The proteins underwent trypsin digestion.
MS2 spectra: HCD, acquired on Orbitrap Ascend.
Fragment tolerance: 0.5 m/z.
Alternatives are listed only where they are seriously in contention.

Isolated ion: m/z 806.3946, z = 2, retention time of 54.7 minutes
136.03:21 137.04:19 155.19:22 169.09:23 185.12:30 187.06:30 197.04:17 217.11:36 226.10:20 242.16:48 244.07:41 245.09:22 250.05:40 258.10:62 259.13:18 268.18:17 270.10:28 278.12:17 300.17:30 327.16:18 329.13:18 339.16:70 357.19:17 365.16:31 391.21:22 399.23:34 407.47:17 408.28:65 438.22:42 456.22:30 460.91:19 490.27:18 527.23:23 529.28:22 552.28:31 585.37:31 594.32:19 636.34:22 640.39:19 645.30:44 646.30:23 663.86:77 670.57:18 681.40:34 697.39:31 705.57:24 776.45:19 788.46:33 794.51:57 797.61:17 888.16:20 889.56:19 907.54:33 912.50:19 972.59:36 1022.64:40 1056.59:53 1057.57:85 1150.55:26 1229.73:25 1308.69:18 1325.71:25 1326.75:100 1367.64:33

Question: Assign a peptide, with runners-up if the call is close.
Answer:
#1 LMGC(cam)QDILENVPGR(+10) | 99%

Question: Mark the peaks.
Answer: 185.12 is y1, 217.11 is a2, 242.16 is y2, 245.09 is b2, 339.16 is y3, 438.22 is y4, 552.28 is y5, 681.40 is y6, 776.45 is y7-H2O, 794.51 is y7, 797.61 is p-H2O^2, 889.56 is y8-H2O, 907.54 is y8, 1022.64 is y9, 1150.55 is y10, 1367.64 is y12

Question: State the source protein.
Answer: Serine/threonine-protein kinase N2 (PKN2, Q16513), residues 335 to 348.

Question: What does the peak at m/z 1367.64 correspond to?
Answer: Ion: y12. m/z: 1367.64. Corresponds to the last 12 residues (GCQDILENVPGR), charge 1+.